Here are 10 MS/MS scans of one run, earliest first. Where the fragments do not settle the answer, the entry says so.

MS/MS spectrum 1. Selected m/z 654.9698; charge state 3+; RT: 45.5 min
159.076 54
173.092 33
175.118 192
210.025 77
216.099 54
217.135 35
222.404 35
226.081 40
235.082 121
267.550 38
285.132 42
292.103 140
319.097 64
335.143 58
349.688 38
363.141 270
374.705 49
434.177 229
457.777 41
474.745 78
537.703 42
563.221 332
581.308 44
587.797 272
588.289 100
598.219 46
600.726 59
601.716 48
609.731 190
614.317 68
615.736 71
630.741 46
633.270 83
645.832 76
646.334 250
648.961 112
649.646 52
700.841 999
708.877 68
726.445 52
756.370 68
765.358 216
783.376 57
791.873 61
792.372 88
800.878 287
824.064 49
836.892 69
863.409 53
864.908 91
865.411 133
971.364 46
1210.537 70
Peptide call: HN(-nh3)GAAEPEPEAETARGTSR (confidence 75%); alternatively something unlisted (confidence 25%)
Annotation: 159.076 [internal-GT]; 173.092 [internal-TA]; 175.118 [y1]; 226.081 [internal-N(-nh3)GA]; 235.082 [b2]; 292.103 [b3]; 335.143 [a4]; 363.141 [b4]; 374.705 [y7++]; 434.177 [b5]; 474.745 [y9++]; 563.221 [b6]; 587.797 [y11++]; 648.961 [precursor-H2O+++]; 700.841 [y13++]; 765.358 [y14++]; 791.873 [y15-H2O++]; 792.372 [y15-NH3++]; 800.878 [y15++]; 864.908 [y17++]; 865.411 [y17++ iso1]

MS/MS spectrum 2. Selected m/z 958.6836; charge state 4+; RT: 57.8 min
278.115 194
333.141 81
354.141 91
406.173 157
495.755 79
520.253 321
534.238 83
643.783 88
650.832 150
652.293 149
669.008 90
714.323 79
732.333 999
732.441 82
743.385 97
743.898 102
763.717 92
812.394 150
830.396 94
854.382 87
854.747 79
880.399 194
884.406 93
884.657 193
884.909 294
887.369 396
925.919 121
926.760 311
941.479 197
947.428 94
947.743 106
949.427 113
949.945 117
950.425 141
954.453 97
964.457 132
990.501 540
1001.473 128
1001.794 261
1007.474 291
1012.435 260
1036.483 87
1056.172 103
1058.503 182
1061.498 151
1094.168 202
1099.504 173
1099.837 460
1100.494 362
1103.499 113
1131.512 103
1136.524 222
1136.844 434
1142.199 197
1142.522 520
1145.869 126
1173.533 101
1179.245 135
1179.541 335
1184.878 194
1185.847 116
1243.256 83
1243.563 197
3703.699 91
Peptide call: NYQQNYQNSESGEKNEGSESAPEGQAQQRRPYR isolated at M+2 (confidence 20%); alternatively NYQQNYQNSESGEKN(deam)EGSESAPEGQAQQRRPYR isolated at M+1 (confidence 10%); alternatively NYQQNYQN(deam)SESGEKNEGSESAPEGQAQQRRPYR isolated at M+1 (confidence 10%); alternatively NYQQN(deam)YQNSESGEKNEGSESAPEGQAQQRRPYR isolated at M+1 (confidence 10%); alternatively something unlisted (confidence 50%)
Annotation (top candidate): 278.115 [b2]; 406.173 [b3]; 534.238 [b4]; 743.385 [y12++]; 964.457 [y26+++]; 1061.498 [y28+++]; 1099.504 [y29+++]; 1099.837 [y29+++ iso1]; 1142.199 [y30+++]; 1184.878 [y31+++]

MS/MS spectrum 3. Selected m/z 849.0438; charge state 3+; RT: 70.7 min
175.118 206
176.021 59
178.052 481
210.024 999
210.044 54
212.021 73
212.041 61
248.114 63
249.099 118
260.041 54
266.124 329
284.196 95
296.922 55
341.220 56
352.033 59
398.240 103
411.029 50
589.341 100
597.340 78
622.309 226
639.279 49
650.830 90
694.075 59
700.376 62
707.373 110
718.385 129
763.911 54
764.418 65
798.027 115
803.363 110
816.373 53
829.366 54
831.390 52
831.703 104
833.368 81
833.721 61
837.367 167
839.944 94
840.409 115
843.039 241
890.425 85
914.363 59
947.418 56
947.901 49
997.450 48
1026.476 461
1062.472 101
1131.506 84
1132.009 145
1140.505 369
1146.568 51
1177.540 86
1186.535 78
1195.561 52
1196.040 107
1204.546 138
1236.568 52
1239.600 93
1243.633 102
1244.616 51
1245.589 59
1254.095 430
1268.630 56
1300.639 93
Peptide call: HQGVMVGMGQKDSYVGDEAQSKR with a calcium ion in place of two protons (+37.947 Da) (unlocalised) (confidence 40%); alternatively something unlisted (confidence 60%)
Annotation: 175.118 [y1]; 248.114 [b2-H2O]; 249.099 [b2-NH3]; 266.124 [b2]; 589.341 [y5]; 700.376 [y6-H2O]; 718.385 [y6]; 803.363 [y22+++]; 816.373 [y7-NH3]; 843.039 [precursor-H2O+++]; 890.425 [y8]; 914.363 [b17++]; 947.418 [y17++]; 1062.472 [y19++]; 1131.506 [y21-H2O++]; 1132.009 [y21-NH3++]; 1140.505 [y21++]; 1196.040 [y22-NH3++]; 1204.546 [y22++]; 1239.600 [y11]

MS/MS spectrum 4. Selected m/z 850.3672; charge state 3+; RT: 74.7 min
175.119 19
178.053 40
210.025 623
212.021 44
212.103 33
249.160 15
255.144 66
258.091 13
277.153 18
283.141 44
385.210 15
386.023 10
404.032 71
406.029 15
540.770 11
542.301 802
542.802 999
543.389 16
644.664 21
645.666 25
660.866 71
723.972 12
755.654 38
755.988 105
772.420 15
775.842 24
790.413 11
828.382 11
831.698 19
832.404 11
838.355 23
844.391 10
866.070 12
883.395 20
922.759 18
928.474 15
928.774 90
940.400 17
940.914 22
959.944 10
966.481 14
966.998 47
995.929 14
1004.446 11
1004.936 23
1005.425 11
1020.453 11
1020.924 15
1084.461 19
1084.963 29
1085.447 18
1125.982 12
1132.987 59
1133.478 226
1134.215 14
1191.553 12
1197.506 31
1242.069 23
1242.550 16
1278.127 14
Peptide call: GPGAPC(cam)QDVDEC(cam)ARSPPPC(cam)TYGR isolated at M+2 (confidence 85%); alternatively something unlisted (confidence 15%)
Mods: carbamidomethylation on C6, carbamidomethylation on C12 and carbamidomethylation on C19
Explained intensity: 8%
Order taken from the database: G1-G3, D8-D10, E11-G22
Annotation: 175.119 [y1]; 212.103 [b3]; 255.144 [a4]; 283.141 [b4]; 775.842 [y13++]; 940.400 [y16++]; 995.929 [y17-NH3++]; 1004.446 [y17++]; 1084.461 [y18++]; 1084.963 [y18++ iso1]; 1132.987 [y19++]

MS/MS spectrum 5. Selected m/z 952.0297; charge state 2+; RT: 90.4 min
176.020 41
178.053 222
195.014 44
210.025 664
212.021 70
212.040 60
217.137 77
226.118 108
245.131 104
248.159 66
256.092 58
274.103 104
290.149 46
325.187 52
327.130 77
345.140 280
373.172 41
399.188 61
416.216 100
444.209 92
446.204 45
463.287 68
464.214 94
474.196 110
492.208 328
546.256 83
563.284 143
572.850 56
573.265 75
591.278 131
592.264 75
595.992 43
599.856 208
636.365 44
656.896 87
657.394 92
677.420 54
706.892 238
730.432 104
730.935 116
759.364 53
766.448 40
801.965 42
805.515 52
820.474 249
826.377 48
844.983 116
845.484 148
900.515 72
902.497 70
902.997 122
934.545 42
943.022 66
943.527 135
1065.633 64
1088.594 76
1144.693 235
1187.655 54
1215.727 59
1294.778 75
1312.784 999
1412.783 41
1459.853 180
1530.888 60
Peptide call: VN(deam)SAAFPAPIEKTISKTK (confidence 95%)
Mods: deamidation on N2
Explained intensity: 56%
Order taken from the database: S3-A4, P9-E11, T13-I14, S15-K16, T17-K18
Annotation: 248.159 [y2]; 256.092 [internal-N(deam)SA-H2O]; 274.103 [internal-N(deam)SA]; 290.149 [internal-AAF]; 345.140 [internal-N(deam)SAA]; 373.172 [b4]; 416.216 [a5]; 444.209 [b5]; 463.287 [y4]; 563.284 [a6]; 572.850 [y10++]; 573.265 [b6-H2O]; 591.278 [b6]; 599.856 [y11-NH3++]; 656.896 [y12++]; 657.394 [y12++ iso1]; 677.420 [y6]; 730.432 [y13++]; 730.935 [y13++ iso1]; 759.364 [b8]; 805.515 [y7]; 844.983 [y16++]; 845.484 [y16++ iso1]; 902.497 [y17++]; 902.997 [y17++ iso1]; 943.022 [precursor-H2O++]; 943.527 [precursor-H2O++ iso1]; 1144.693 [y10]; 1215.727 [y11]; 1294.778 [y12-H2O]; 1312.784 [y12]; 1459.853 [y13]; 1530.888 [y14]

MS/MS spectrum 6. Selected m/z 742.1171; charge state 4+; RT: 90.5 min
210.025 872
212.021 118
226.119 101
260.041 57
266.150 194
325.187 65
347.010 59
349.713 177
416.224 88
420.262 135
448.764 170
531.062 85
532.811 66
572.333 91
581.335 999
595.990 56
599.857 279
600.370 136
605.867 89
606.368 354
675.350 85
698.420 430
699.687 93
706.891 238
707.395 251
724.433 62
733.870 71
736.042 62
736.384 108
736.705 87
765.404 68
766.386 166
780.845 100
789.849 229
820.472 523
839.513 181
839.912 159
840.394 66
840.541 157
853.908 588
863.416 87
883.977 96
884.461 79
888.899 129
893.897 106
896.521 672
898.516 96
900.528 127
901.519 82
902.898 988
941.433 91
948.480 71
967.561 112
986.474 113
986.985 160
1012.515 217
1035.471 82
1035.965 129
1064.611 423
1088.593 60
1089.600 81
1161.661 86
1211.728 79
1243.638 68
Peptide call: SATRPS(ph)PSPERSSTGPEPPAPTPLLAER (confidence 55%); alternatively SATRPSPS(ph)PERSSTGPEPPAPTPLLAER (confidence 25%); alternatively something unlisted (confidence 20%)
Annotation (top candidate): 266.150 [internal-PPA]; 349.713 [y6++]; 416.224 [b4]; 448.764 [y8++]; 532.811 [y10++]; 572.333 [y11-H2O++]; 581.335 [y11++]; 698.420 [y6]; 766.386 [b8-H3PO4]; 780.845 [b15-H2O++]; 789.849 [b15++]; 853.908 [b17-H3PO4++]; 893.897 [b17-H2O++]; 896.521 [y8]; 902.898 [b17++]; 967.561 [y9]; 986.474 [b20-H3PO4++]; 1035.471 [b20++]; 1035.965 [b20++ iso1]; 1064.611 [y10]; 1161.661 [y11]

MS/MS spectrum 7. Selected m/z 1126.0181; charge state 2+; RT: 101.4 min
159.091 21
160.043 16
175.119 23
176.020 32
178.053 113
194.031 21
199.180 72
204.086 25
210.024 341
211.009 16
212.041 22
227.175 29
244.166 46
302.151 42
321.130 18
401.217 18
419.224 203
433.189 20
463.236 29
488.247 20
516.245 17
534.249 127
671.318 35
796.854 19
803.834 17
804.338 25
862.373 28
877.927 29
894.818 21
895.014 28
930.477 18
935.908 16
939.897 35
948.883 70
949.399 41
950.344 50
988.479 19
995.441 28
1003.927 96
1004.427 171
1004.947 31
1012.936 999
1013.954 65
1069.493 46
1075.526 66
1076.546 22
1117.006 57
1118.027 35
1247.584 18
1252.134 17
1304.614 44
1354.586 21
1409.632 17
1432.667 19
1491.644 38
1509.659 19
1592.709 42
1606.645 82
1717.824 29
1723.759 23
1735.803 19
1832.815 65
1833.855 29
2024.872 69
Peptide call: IIPGFMC(cam)QGGDFTRHN(deam)GTGGK (confidence 98%)
Mods: carbamidomethylation on C7 and deamidation on N16
Explained intensity: 60%
Order taken from the database: P3-G4, G10-D11, F12-R14, G17-K21
Annotation: 199.180 [a2]; 227.175 [b2]; 302.151 [internal-PGF]; 401.217 [y5-H2O]; 419.224 [y5]; 516.245 [y6-H2O]; 534.249 [y6]; 671.318 [y7]; 796.854 [y15++]; 862.373 [y16++]; 935.908 [y17++]; 1003.927 [y19-H2O++]; 1004.427 [y19-NH3++]; 1012.936 [y19++]; 1069.493 [y20++]; 1075.526 [y10]; 1117.006 [precursor-H2O++]; 1247.584 [y12]; 1304.614 [y13]; 1432.667 [y14]; 1592.709 [y15]; 1717.824 [b15]; 1723.759 [y16]; 1832.815 [b16]; 2024.872 [y19]

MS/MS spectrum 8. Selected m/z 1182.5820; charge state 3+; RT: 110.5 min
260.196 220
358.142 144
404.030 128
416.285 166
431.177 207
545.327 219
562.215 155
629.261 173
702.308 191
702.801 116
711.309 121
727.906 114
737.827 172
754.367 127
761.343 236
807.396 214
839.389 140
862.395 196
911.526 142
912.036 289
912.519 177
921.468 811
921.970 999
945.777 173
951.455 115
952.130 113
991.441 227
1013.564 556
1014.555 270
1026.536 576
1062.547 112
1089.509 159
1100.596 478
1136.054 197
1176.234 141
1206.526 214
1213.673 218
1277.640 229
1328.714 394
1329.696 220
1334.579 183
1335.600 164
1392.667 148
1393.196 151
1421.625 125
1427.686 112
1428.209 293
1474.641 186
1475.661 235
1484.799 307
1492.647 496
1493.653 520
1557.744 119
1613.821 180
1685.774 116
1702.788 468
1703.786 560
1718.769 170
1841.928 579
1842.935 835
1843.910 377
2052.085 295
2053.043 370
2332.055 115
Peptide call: TAEEMKATESGAQSAPLPMEGVDISPKQDEGVLK isolated at M+2 (confidence 99%)
Mods: none
Explained intensity: 72%
Order taken from the database: T1-E4, S10-A12, P16-L17, P18-M19, G21-V22, P26-D29, G31-V32, L33-K34
Annotation: 260.196 [y2]; 358.142 [internal-PME]; 416.285 [y4]; 431.177 [b4]; 545.327 [y5]; 562.215 [b5]; 629.261 [internal-PMEGVD]; 702.308 [b14-H2O++]; 702.801 [b14-NH3++]; 711.309 [b14++]; 737.827 [b15-H2O++]; 761.343 [b7]; 862.395 [b8]; 921.468 [y17++]; 921.970 [y17++ iso1]; 991.441 [b9]; 1013.564 [y9]; 1026.536 [y19++]; 1100.596 [y10]; 1176.234 [precursor-NH3+++]; 1206.526 [b12]; 1213.673 [y11]; 1328.714 [y12]; 1334.579 [b13]; 1421.625 [b14]; 1427.686 [y28++]; 1474.641 [b15-H2O]; 1475.661 [b15-NH3]; 1484.799 [y14]; 1492.647 [b15]; 1493.653 [b15 iso1]; 1613.821 [y15]; 1685.774 [b17-NH3]; 1702.788 [b17]; 1703.786 [b17 iso1]; 1841.928 [y17]; 1842.935 [y17 iso1]; 2052.085 [y19]

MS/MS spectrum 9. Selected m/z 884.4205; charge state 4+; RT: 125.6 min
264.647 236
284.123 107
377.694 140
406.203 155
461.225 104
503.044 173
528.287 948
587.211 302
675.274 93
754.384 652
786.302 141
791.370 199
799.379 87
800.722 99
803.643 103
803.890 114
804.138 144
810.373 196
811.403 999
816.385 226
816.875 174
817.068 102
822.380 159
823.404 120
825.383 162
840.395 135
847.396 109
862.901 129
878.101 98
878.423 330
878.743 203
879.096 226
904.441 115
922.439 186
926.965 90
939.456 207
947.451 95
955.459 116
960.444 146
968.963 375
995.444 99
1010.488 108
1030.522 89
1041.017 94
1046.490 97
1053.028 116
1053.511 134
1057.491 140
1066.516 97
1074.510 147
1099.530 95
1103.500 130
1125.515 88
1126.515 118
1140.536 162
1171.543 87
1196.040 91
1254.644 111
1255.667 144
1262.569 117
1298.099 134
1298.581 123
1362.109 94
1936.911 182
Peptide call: LKDLLGRYFEEEEGQEPGGMEDAQGPEPGQAR isolated at M+2 (confidence 90%)
Mods: none
Explained intensity: 48%
Order taken from the database: L1-Q15, P17-G19, M20-E21, P26-E27, P28-R32
Annotation: 264.647 [y5++]; 284.123 [internal-EPG]; 377.694 [y7++]; 406.203 [y8++]; 461.225 [y9-H2O++]; 528.287 [y5]; 587.211 [internal-PGGMED]; 754.384 [y7]; 811.403 [y8]; 904.441 [b15++]; 922.439 [y9-NH3]; 939.456 [y9]; 960.444 [b16-NH3++]; 968.963 [b16++]; 1010.488 [y10]; 1074.510 [b19++]; 1125.515 [y11]; 1126.515 [y11 iso1]; 1196.040 [b21-NH3++]; 1936.911 [b16]

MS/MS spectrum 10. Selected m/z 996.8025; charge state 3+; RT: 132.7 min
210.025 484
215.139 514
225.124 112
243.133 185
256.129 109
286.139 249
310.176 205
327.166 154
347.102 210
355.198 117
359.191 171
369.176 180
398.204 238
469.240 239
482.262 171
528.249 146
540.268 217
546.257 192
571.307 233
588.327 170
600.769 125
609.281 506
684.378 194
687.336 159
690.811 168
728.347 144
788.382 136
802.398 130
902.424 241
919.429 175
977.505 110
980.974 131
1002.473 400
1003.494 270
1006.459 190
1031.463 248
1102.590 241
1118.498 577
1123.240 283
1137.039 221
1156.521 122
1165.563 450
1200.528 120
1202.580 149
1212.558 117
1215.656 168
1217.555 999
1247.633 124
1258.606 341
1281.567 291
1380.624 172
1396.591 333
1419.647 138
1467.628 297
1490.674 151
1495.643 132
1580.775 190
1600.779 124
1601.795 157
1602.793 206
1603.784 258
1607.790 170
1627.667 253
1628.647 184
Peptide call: GLDVEDVKFVIN(deam)YDYPNSSEDYIHR (confidence 60%); alternatively GLDVEDVKFVINYDYPNSSEDYIHR isolated at M+1 (confidence 20%); alternatively something unlisted (confidence 20%)
Annotation (top candidate): 286.139 [b3]; 571.307 [y4-NH3]; 588.327 [y4]; 600.769 [y10-NH3++]; 609.281 [y10++]; 690.811 [y11++]; 728.347 [b7]; 919.429 [y7]; 1006.459 [y8]; 1102.590 [b10]; 1200.528 [y10-NH3]; 1215.656 [b11]; 1217.555 [y10]; 1380.624 [y11]; 1495.643 [y12]
Probably co-isolated: ELSSFIQKGQELC(cam)ADYSENTFTEYK, charge 3, m/z 996.46; its peaks: 243.133 [b2]; 310.176 [y2]; 540.268 [y4]; 687.336 [y5]; 788.382 [y6]; 902.424 [y7]; 1031.463 [y8]; 1118.498 [y9]; 1247.633 [b11]; 1281.567 [y10]; 1396.591 [y11]; 1467.628 [y12]; 1627.667 [y13]

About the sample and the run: Species listed for the study: Homo sapiens and Mus musculus. The peptides result from digestion with trypsin. Recorded on Q Exactive.